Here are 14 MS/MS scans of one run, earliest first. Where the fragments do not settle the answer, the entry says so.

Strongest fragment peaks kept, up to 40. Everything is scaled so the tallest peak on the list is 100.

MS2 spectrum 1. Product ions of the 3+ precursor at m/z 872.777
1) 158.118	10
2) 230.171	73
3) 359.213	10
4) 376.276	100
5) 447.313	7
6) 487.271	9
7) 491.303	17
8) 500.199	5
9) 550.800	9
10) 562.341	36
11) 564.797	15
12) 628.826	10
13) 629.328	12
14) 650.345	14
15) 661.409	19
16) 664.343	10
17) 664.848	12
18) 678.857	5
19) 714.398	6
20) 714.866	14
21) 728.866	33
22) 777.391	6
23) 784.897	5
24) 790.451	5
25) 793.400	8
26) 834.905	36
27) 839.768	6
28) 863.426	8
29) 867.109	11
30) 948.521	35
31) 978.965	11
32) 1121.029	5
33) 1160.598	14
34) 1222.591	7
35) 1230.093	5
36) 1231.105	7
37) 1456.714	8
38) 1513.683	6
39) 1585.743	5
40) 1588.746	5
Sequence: [+229.1629]-QK[+100.0160]QREEQAEPDGTEVADK[+229.1629]
Certainty: fairly confident, 85%
Assignments: y1 at 376.276, y2 at 491.303, y3 at 562.341, y4 at 661.409, y5 at 790.451, y7 at 948.521, y9 at 1160.598, b3 at 714.398, b6++ at 564.797, b7++ at 628.826, b8++ at 664.343, b9 at 1456.714, b9++ at 728.866, b10++ at 777.391, b11++ at 834.905, b17++ at 1121.029, parent-NH3+++ at 867.109, internal PDGTE at 500.199, intact tag at 230.171, b7++ M+1 at 629.328, b8++ M+1 at 664.848

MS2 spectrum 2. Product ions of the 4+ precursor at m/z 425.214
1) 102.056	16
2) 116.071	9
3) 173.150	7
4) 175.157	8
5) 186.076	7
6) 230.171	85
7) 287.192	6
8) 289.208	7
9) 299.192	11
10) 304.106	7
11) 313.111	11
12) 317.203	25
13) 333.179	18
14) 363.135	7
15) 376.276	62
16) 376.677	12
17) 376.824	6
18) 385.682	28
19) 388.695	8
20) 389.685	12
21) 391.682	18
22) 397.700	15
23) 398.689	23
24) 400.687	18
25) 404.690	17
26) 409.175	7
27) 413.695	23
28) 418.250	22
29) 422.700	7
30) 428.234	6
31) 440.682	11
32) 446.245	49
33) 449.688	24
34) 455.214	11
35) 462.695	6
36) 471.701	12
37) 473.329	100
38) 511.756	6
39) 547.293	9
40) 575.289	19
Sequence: [+229.1629]-SEETLDEGPPK[+229.1629] with a calcium ion in place of two protons (+37.947 Da) (unlocalised)
Certainty: fairly confident, 90%
Assignments: y1 at 376.276, y2 at 473.329, y5++ at 397.700, y6++ at 455.214, y7++ at 511.756, b1 at 317.203, b2 at 446.245, b3 at 575.289, y5-H2O++ at 388.695, b2-H2O at 428.234, a1 at 289.208, a2 at 418.250, a3 at 547.293, immonium E at 102.056, intact tag at 230.171

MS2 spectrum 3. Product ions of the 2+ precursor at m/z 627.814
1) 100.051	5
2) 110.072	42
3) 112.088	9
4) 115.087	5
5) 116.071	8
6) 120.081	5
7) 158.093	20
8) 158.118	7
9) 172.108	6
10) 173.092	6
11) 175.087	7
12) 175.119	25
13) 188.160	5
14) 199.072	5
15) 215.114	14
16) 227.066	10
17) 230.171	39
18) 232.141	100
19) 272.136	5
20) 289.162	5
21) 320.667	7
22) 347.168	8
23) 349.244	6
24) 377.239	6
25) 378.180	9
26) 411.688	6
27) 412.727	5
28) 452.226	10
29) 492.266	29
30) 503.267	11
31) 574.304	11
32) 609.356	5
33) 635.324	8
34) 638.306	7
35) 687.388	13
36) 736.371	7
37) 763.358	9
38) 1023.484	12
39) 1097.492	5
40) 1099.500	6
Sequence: [+229.1629]-FDE[+14.0157]TTADGR
Certainty: fairly confident, 90%
Assignments: y1 at 175.119, y2 at 232.141, y3 at 347.168, y7 at 763.358, b1 at 377.239, b2 at 492.266, b3 at 635.324, b4 at 736.371, b7 at 1023.484, y1-NH3 at 158.093, y2-NH3 at 215.114, a1 at 349.244, internal TA at 173.092, immonium R-NH3 at 112.088, immonium F at 120.081, intact tag at 230.171

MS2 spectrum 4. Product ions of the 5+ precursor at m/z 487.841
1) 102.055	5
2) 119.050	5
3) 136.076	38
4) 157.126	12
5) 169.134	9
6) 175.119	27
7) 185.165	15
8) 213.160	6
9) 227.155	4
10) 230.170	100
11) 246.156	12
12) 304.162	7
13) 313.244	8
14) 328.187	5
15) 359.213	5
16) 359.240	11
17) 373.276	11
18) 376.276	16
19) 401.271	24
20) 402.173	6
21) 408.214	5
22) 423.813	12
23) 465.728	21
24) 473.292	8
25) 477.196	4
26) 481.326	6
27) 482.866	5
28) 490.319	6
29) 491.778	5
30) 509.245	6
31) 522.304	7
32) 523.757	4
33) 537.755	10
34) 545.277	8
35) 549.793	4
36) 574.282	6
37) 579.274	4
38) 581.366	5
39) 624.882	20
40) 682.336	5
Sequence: [+229.1629]-EADRNDSGTYDLVLENK[+229.1629] and a calcium ion in place of two protons (+37.947 Da), position not fixed by the fragments
Certainty: fairly confident, 90%
Assignments: y1 at 376.276, y2 at 490.319, y6++ at 491.778, b1 at 359.213, b3 at 545.277, b5++ at 408.214, b6++ at 465.728, b7++ at 509.245, b8++ at 537.755, y2-NH3 at 473.292, b9-H2O++ at 579.274, internal DLV at 328.187, immonium E at 102.055, immonium Y at 136.076, intact tag at 230.170

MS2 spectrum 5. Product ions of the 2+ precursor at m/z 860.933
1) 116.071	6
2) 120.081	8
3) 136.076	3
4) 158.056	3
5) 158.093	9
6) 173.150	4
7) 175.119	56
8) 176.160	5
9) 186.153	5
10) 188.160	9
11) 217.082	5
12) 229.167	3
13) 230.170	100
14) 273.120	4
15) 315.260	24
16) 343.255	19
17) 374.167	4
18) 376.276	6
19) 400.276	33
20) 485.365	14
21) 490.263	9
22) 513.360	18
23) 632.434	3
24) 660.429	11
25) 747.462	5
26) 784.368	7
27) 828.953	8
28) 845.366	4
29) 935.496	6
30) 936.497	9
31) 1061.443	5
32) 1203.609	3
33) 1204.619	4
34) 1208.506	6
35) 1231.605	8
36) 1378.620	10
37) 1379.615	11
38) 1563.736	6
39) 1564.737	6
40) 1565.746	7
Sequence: [+229.1629]-IGIFSEN[-17.0265]EEVTDR
Certainty: leaning, 70%
Assignments: y1 at 175.119, y4 at 490.263, y7 at 845.366, y9 at 1061.443, y10 at 1208.506, y12 at 1378.620, b1 at 343.255, b2 at 400.276, b3 at 513.360, b4 at 660.429, b5 at 747.462, b9 at 1231.605, y1-NH3 at 158.093, y2-NH3 at 273.120, y3-NH3 at 374.167, a1 at 315.260, a3 at 485.365, a4 at 632.434, a9 at 1203.609, internal SE at 217.082, immonium F at 120.081, intact tag at 230.170, a9 M+1 at 1204.619, y12 M+1 at 1379.615

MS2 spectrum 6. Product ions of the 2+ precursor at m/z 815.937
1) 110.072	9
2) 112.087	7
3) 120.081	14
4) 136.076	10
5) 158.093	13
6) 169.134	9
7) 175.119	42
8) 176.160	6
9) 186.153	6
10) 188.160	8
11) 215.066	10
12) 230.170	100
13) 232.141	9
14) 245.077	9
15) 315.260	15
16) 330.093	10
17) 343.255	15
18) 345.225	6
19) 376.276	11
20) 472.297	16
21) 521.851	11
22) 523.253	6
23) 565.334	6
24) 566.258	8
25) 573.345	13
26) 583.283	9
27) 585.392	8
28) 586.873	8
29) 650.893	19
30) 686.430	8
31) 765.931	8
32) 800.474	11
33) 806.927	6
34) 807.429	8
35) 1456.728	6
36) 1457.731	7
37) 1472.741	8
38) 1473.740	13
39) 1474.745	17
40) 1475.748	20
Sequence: [+229.1629]-IETLNFTPVD[-18.0106]DR
Certainty: tentative, 45%
Close rivals: [+229.1629]-IETLNFTPVDD[-18.0106]R (tentative, 45%)
Assignments under the best match: y1 at 175.119, y5 at 583.283, b1 at 343.255, b2 at 472.297, b3 at 573.345, b4 at 686.430, b5 at 800.474, y1-NH3 at 158.093, y5-NH3 at 566.258, a1 at 315.260, parent-H2O++ at 806.927, parent-NH3++ at 807.429, immonium R-NH3 at 112.087, immonium F at 120.081, intact tag at 230.170

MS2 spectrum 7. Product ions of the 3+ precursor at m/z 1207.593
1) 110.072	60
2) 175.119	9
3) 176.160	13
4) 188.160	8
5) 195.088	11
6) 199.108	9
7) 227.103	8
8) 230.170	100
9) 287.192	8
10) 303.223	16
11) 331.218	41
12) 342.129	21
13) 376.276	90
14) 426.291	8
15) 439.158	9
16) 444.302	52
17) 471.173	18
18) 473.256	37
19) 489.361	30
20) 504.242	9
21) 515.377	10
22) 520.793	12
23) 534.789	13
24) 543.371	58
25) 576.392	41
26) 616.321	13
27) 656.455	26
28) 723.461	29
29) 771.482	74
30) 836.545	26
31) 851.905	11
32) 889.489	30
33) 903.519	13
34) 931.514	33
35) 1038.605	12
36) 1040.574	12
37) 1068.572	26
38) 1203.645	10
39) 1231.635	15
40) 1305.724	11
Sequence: [+229.1629]-TLVLDC[+57.0215]HYPEDEIGHEDEAESDIFSIK[+229.1629] via the M+1 peak
Certainty: confident, 99%
Assignments: y1 at 376.276, y2 at 489.361, y3 at 576.392, y4 at 723.461, y5 at 836.545, y7 at 1038.605, b1 at 331.218, b2 at 444.302, b3 at 543.371, b4 at 656.455, b5 at 771.482, b6 at 931.514, b7 at 1068.572, b7++ at 534.789, b8 at 1231.635, b8++ at 616.321, b2-H2O at 426.291, a1 at 303.223, a3 at 515.377, a6 at 903.519, a7 at 1040.574, a8 at 1203.645, internal GH at 195.088, internal PE-CO at 199.108, internal PE at 227.103, internal PED at 342.129, internal GHED at 439.158, internal PEDE at 471.173, immonium H at 110.072, intact tag at 230.170

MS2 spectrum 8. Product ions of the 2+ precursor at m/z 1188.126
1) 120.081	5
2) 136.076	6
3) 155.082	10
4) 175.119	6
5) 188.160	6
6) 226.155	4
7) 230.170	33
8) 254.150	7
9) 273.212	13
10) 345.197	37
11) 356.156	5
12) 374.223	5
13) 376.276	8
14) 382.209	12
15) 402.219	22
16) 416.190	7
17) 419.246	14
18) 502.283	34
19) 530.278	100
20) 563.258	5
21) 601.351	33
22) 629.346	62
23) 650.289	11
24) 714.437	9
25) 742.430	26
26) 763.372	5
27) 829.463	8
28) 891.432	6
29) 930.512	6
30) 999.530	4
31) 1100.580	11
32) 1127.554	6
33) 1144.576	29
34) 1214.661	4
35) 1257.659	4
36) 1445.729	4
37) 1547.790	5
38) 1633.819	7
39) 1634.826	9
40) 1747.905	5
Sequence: [+229.1629]-DGQVISTSTLPGVQISFSD[-18.0106]GR
Certainty: leaning, 70%
Close rivals: [+229.1629]-DGQVISTSTLPGVQISFS[-18.0106]DGR (doubtful, 20%)
Assignments under the best match: y1 at 175.119, y4 at 416.190, y5 at 563.258, y6 at 650.289, y7 at 763.372, y8 at 891.432, y11 at 1144.576, y12 at 1257.659, y14 at 1445.729, y16 at 1633.819, b1 at 345.197, b2 at 402.219, b3 at 530.278, b4 at 629.346, b5 at 742.430, b6 at 829.463, b7 at 930.512, y11-NH3 at 1127.554, b8-H2O at 999.530, b9-H2O at 1100.580, a2 at 374.223, a3 at 502.283, a4 at 601.351, a5 at 714.437, internal PG at 155.082, internal PGV at 254.150, internal PGVQ at 382.209, immonium F at 120.081, intact tag at 230.170, y16 M+1 at 1634.826

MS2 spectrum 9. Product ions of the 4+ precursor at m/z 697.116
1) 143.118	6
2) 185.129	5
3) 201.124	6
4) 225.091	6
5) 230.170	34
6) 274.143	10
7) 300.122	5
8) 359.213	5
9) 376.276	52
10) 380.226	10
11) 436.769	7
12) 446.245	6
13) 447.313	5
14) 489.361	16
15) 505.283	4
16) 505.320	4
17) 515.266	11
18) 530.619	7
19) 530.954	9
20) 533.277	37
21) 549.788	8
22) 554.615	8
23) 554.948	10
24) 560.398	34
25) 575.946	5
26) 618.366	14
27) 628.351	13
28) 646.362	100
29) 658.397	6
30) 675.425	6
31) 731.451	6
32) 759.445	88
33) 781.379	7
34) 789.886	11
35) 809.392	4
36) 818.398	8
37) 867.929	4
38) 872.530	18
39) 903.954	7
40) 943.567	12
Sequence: [+229.1629]-ESSLILAVTPANM[+15.9949]DLANSDALK[+229.1629] with a calcium ion in place of two protons (+37.947 Da); the site is not settled
Certainty: leaning, 75%
Close rivals: [+229.1629]-ESSLILAVTP[+15.9949]ANMDLANSDALK[+229.1629] and a calcium ion in place of two protons (+37.947 Da), position not fixed by the fragments (doubtful, 15%)
Assignments under the best match: y1 at 376.276, y2 at 489.361, y3 at 560.398, y8++ at 549.788, b1 at 359.213, b2 at 446.245, b3 at 533.277, b4 at 646.362, b5 at 759.445, b6 at 872.530, b7 at 943.567, b3-H2O at 515.266, b4-H2O at 628.351, a3 at 505.283, a4 at 618.366, a5 at 731.451, internal LA at 185.129, internal SL at 201.124, intact tag at 230.170

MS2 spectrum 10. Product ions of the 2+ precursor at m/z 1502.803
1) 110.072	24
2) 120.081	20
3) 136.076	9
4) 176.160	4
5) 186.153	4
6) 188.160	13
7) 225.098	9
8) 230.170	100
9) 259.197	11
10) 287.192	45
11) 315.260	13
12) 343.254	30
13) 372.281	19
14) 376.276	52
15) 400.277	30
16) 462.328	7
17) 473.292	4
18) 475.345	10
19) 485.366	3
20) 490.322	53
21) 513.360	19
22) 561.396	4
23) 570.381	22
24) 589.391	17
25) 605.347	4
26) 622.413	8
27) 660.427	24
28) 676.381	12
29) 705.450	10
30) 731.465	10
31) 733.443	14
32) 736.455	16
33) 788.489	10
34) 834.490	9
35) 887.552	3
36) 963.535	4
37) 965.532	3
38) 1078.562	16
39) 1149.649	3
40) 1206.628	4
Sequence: [+229.1629]-IFVAAGVTDTGLTSSSEVYSIADNK[+229.1629] via the M+1 peak
Certainty: fairly confident, 90%
Assignments: y1 at 376.276, y3 at 605.347, y4 at 676.381, b1 at 343.254, b2 at 490.322, b3 at 589.391, b4 at 660.427, b5 at 731.465, b6 at 788.489, b7 at 887.552, y2-NH3 at 473.292, a1 at 315.260, a2 at 462.328, a3 at 561.396, immonium F at 120.081, immonium Y at 136.076, intact tag at 230.170

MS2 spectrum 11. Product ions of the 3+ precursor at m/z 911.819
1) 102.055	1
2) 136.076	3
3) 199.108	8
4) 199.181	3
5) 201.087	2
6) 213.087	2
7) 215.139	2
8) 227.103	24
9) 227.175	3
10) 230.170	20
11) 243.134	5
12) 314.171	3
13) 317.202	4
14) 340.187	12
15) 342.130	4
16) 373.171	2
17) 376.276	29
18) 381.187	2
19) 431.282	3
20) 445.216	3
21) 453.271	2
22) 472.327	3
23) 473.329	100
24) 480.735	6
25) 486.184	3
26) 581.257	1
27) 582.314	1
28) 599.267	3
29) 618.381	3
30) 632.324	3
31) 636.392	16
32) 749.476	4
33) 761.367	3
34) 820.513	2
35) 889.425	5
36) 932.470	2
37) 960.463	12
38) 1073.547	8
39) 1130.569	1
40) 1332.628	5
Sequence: [+229.1629]-SPW[+31.9898]EQAIGSDPELLEALYPK[+229.1629]
Certainty: fairly confident, 85%
Assignments: y1 at 376.276, y2 at 473.329, y3 at 636.392, y4 at 749.476, y5 at 820.513, b1 at 317.202, b3 at 632.324, b4 at 761.367, b5 at 889.425, b6 at 960.463, b7 at 1073.547, b8 at 1130.569, b10 at 1332.628, y3-H2O at 618.381, a6 at 932.470, internal PE-CO at 199.108, internal LL-CO at 199.181, internal EA at 201.087, internal DP at 213.087, internal EL-CO at 215.139, internal PE at 227.103, internal LL at 227.175, internal EL at 243.134, internal LEA at 314.171, internal PEL at 340.187, internal DPE at 342.130, internal IGSD at 373.171, internal PELL at 453.271, internal PELLE at 582.314, immonium E at 102.055, immonium Y at 136.076, intact tag at 230.170

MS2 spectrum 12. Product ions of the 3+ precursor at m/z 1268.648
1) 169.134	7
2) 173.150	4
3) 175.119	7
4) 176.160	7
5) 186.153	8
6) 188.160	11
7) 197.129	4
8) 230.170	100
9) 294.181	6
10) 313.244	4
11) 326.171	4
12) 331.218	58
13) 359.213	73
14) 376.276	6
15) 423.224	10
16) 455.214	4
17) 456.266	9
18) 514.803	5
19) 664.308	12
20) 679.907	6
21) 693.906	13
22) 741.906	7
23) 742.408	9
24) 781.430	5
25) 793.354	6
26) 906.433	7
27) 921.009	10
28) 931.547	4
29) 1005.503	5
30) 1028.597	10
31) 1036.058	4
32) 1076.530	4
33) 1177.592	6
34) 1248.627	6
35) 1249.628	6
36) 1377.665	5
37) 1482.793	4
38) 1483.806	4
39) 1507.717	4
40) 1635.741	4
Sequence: [+229.1629]-EPPVEFTK[+229.1629]PLEDQTVEEEATAVLEC[+57.0215]E[+14.0157]VSR
Certainty: leaning, 80%
Assignments: y1 at 175.119, y5 at 664.308, y6 at 793.354, y7 at 906.433, y8 at 1005.503, y10 at 1177.592, y11 at 1248.627, y12 at 1377.665, y14 at 1635.741, b1 at 359.213, b2 at 456.266, b5 at 781.430, b8++ at 693.906, b12++ at 921.009, a1 at 331.218, internal PV-CO at 169.134, internal PV at 197.129, internal PPV at 294.181, internal PVE at 326.171, internal PPVE at 423.224, internal PLED at 455.214, internal PVEFTK[+229.1629] at 931.547, intact tag at 230.170, y11 M+1 at 1249.628

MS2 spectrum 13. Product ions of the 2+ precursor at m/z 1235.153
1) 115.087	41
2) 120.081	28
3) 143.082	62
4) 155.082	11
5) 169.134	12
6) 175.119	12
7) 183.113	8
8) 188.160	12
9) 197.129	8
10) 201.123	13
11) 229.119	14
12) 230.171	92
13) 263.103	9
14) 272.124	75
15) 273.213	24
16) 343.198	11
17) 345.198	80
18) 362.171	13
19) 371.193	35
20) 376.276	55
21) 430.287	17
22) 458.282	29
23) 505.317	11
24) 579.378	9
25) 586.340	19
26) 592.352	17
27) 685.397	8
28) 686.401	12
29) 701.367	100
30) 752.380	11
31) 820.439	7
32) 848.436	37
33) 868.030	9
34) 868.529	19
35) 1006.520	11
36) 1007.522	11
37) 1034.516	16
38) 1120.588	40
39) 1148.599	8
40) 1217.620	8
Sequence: [+229.1629]-DIQDFWISLPGTLC[+57.0215]SEK[+229.1629] via the M+2 peak
Certainty: confident, 99%
Assignments: y1 at 376.276, y2 at 505.317, y3 at 592.352, y4 at 752.380, y8 at 1120.588, b1 at 345.198, b2 at 458.282, b3 at 586.340, b4 at 701.367, b5 at 848.436, b6 at 1034.516, a2 at 430.287, a5 at 820.439, a6 at 1006.520, internal PG at 155.082, internal IS-H2O at 183.113, internal IS at 201.123, internal DF at 263.103, immonium F at 120.081, intact tag at 230.171, a6 M+1 at 1007.522

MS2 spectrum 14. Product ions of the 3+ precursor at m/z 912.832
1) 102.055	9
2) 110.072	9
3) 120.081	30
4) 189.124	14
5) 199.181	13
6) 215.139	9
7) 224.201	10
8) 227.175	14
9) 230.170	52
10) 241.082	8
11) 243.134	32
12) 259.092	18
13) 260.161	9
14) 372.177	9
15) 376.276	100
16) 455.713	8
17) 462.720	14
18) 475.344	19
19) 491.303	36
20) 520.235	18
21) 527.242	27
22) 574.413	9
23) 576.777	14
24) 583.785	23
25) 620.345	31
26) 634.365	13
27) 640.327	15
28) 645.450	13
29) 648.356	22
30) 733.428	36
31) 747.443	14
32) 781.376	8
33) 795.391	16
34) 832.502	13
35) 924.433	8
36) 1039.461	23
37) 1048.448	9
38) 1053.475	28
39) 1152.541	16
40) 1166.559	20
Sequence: [+229.1629]-QFE[+14.0157]M[+15.9949]EELILELAAQVLEDK[+229.1629]
Certainty: fairly confident, 85%
Assignments: y1 at 376.276, y2 at 491.303, y3 at 620.345, y4 at 733.428, y5 at 832.502, b3 at 648.356, b4 at 795.391, b5 at 924.433, b6 at 1053.475, b7 at 1166.559, internal LI-CO at 199.181, internal EL-CO at 215.139, internal LI at 227.175, internal EE-H2O at 241.082, internal EL at 243.134, internal EE at 259.092, internal EEL at 372.177, immonium E at 102.055, immonium F at 120.081, intact tag at 230.170

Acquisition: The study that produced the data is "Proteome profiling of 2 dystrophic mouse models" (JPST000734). The sample material stems from Mus musculus. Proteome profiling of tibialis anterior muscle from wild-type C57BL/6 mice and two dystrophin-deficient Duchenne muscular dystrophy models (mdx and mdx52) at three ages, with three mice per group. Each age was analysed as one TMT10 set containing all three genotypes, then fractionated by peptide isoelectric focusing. Recorded for this sample: strain: C57BL/6 background; material: tibialis anterior muscle; health: mixed: healthy and Duchenne muscular dystrophy models; multiplexed genotypes: wild type, mdx, mdx52 (3 mice each); fraction: IEF fraction 17. Digestion: trypsin. How were the spectra acquired? On Q Exactive, using HCD.